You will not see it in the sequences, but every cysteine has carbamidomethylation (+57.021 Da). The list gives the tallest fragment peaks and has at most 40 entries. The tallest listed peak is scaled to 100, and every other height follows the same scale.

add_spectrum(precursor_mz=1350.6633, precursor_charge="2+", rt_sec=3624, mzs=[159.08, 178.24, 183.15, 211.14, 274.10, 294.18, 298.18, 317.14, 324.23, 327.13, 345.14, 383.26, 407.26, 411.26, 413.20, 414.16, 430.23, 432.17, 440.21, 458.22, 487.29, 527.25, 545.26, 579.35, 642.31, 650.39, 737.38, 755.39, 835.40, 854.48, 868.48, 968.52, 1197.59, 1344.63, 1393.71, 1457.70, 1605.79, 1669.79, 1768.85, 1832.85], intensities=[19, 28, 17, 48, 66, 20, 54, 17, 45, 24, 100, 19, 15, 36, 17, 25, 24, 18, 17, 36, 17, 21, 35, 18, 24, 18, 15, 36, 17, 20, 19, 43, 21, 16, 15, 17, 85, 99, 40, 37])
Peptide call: SADAISPLIYPDLM(ox)NDNGFATALFK
How sure: confident
Residues the ladder does not order: S1-A2, P11-D12, N15-D16, G18-F19, T21-A22, F24-K25
Fragment ions: b2 = 159.08 | internal PL-CO = 183.15 | internal PL = 211.14 | b3 = 274.10 | y2 = 294.18 | internal ISP = 298.18 | a4 = 317.14 | internal PLI = 324.23 | b4-H2O = 327.13 | b4 = 345.14 | y3 = 407.26 | internal ISPL = 411.26 | a5 = 430.23 | b5-H2O = 440.21 | b5 = 458.22 | internal PLIY = 487.29 | b6-H2O = 527.25 | b6 = 545.26 | y5 = 579.35 | b7 = 642.31 | y6 = 650.39 | b8-H2O = 737.38 | b8 = 755.39 | y15^2 = 835.40 | y8 = 854.48 | b9 = 868.48 | y9 = 968.52 | y11 = 1197.59 | y12 = 1344.63 | y13-CH4SO = 1393.71 | y13 = 1457.70 | y15-CH4SO = 1605.79 | y15 = 1669.79 | y16-CH4SO = 1768.85 | y16 = 1832.85

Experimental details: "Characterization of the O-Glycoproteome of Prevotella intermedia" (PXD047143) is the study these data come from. Organism(s): Prevotella intermedia ATCC 25611 = DSM 20706. Experimental condition: strain: ATCC 25611. Protein cleavage by trypsin. The mass spectrometer used for acquisition was Orbitrap Fusion Lumos.